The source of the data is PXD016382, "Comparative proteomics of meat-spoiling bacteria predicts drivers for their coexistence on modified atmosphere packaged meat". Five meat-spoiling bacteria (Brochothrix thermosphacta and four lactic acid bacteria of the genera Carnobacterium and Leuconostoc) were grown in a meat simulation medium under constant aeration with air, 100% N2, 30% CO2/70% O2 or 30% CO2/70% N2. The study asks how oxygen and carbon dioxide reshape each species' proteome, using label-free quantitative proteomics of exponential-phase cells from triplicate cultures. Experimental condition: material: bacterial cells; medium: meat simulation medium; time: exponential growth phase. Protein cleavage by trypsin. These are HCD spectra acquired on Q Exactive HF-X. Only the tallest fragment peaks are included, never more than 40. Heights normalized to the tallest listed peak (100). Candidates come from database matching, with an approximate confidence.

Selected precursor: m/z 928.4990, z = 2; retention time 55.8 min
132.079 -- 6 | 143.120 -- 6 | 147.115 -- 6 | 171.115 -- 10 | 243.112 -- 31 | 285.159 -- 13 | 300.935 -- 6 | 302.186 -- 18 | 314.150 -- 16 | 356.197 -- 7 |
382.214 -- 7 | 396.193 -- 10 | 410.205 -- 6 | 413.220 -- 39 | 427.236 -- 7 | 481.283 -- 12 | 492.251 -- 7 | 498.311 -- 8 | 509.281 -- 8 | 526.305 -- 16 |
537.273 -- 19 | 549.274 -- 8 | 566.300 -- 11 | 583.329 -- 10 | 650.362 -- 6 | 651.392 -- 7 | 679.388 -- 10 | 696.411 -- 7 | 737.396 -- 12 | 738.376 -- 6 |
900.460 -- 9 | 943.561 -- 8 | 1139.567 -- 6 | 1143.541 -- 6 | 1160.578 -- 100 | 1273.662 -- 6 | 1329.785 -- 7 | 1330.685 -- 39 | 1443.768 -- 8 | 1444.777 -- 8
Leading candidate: VANQIGIPYYSINFEK [0.99]
Mods: none
Matched intensity: 80%
From protein: tRNA-specific 2-thiouridylase MnmA (mnmA, A0AAW9K9J1)
Observed mass: 1854.983 Da
Explained peaks:
143.120,a2
147.115,y1
171.115,b2
243.112,internal NQ
285.159,b3
314.150,internal ANQ
356.197,internal NQI
396.193,b4-17
413.220,b4
427.236,internal ANQI
498.311,a5
509.281,b5-17
526.305,b5
537.273,y4
566.300,b6-17
583.329,b6
650.362,y5
679.388,b7-17
696.411,b7
737.396,y6
900.460,y7
1143.541,y9-17
1160.578,y9
1273.662,y10
1330.685,y11
1443.768,y12
1444.777,y12+i